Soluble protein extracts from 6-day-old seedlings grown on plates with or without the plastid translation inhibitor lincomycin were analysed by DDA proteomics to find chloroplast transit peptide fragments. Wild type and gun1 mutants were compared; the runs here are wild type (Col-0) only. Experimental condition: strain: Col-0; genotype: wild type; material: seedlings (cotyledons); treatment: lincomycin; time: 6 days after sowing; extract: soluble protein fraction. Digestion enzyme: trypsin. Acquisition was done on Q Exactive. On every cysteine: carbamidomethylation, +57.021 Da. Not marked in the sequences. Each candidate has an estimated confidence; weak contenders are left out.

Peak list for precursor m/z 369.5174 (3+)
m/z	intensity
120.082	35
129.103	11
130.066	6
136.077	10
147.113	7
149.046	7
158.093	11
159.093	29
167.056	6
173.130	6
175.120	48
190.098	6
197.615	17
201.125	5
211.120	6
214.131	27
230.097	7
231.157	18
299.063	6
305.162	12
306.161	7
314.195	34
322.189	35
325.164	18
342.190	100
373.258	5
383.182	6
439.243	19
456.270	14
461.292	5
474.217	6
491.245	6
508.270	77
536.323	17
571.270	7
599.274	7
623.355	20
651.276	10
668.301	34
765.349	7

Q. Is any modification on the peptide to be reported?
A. The answer is no.

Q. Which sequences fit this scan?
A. RGQPCWFR
Assignment confidence: 99%
Could also be: none

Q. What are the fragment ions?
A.
175.120: y1
322.189: y2
508.270: y3
668.301: y4
765.349: y5
383.182: y5^2+
214.131: b2
342.190: b3
439.243: b4
599.274: b5
158.093: y1-NH3
305.162: y2-NH3
491.245: y3-NH3
651.276: y4-NH3
325.164: b3-NH3
211.120: b4-H2O^2+
314.195: a3
120.082: immonium F
159.093: immonium W

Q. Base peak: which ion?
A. The ion at m/z 342.190 is b3, corresponding to the first 3 residues (RGQ), charge 1+.

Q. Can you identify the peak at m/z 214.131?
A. m/z 214.131 represents b2, namely the first 2 residues (RG), charge 1+.